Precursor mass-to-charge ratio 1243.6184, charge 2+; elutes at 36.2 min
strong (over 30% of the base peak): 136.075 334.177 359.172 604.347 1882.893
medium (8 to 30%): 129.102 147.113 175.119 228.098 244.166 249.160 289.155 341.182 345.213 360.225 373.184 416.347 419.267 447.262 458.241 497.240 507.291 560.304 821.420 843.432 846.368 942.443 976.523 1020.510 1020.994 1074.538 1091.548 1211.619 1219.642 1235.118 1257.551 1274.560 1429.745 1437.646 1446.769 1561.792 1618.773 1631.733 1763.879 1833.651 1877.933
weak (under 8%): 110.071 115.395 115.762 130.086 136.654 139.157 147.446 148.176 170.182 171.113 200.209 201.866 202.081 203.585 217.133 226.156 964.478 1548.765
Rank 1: LGYIYNSNDNLKDRTDPFNVK [almost certain]
Chemical formula: C110H168N30O36; Theoretical neutral mass: 2485.2238 Da; Precursor error: -0.6 ppm; Backbone bonds with an ion: 12 of 20; Precursor neutral mass: 2485.222 Da; Order not fixed by the main ion series: L1-G2, Y5-N8, N10-L11, R14-D16, N19-V20
Explained peaks:
- y1, 147.113
- y3, 360.225
- y4, 507.291
- y5, 604.347
- y8, 976.523
- y9, 1091.548
- y10, 1219.642
- y12, 1446.769
- y13, 1561.792
- b2, 171.113
- b3, 334.177
- b4, 447.262
- b16, 1882.893
- y1-H2O, 129.102
- y1-NH3, 130.086
- y12-NH3, 1429.745
- a4, 419.267
- parent-NH3(2+), 1235.118
- internal NS, 202.081
- internal PFN, 359.172
- internal DRT, 373.184
- internal PFNV, 458.241
- internal GYIY, 497.240
- imm Y, 136.075

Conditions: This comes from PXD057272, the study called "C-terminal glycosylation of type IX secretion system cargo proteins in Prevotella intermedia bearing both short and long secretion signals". The sample derives from Prevotella intermedia ATCC 25611 = DSM 20706. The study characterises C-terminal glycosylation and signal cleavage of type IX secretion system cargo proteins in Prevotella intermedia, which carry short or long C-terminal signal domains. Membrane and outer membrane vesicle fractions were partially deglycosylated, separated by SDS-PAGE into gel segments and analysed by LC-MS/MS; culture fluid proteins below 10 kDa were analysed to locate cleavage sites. The digesting enzyme was trypsin. Recorded on Orbitrap Fusion Lumos.